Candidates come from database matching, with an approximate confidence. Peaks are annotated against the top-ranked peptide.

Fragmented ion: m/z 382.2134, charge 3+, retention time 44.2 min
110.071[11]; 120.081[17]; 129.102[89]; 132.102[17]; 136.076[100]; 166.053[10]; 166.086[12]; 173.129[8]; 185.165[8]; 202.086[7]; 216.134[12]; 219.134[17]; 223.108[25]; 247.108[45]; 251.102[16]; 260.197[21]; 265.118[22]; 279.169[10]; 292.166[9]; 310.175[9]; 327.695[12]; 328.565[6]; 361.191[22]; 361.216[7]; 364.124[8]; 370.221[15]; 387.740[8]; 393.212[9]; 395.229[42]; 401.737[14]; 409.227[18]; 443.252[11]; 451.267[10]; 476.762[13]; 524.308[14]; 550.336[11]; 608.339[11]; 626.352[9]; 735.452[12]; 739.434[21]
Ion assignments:
| m/z | ion |
|---|---|
| 132.102 | y1 +I |
| 260.197 | y2 +K |
| 524.308 | y4 +TY |
| 739.434 | y6 +SK |
| 370.221 | y6++ |
| 361.216 | y6-H2O++ |
| 265.118 | a2 |
| 393.212 | KTY internal |
| 136.076 | Y immonium |
Best candidate: EYISKTYKI
Confidence: 98%
Molecular formula: C54H85N11O16; Calculated mass: 1143.6176 Da; Mass error: +0.7 ppm; Bonds covered: 4 of 8; Neutral mass: 1143.618 Da; Residues the ladder does not order: E1-I3, S4-K5, T6-Y7

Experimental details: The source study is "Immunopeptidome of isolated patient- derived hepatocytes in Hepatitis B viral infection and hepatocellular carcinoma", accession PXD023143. The sample was obtained from Homo sapiens. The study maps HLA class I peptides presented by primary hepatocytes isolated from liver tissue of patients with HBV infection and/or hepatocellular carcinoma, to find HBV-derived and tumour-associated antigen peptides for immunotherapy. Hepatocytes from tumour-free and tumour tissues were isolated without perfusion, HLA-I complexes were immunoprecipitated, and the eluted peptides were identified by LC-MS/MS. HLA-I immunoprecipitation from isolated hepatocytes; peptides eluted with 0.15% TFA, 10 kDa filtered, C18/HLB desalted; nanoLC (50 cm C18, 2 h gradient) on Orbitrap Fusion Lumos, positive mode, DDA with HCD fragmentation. Conditions of this sample: extract: HLA-I bound peptides (immunoprecipitation). The experiment did not involve protease digestion of the sample. Recorded with HCD fragmentation (instrument: Orbitrap Fusion Lumos).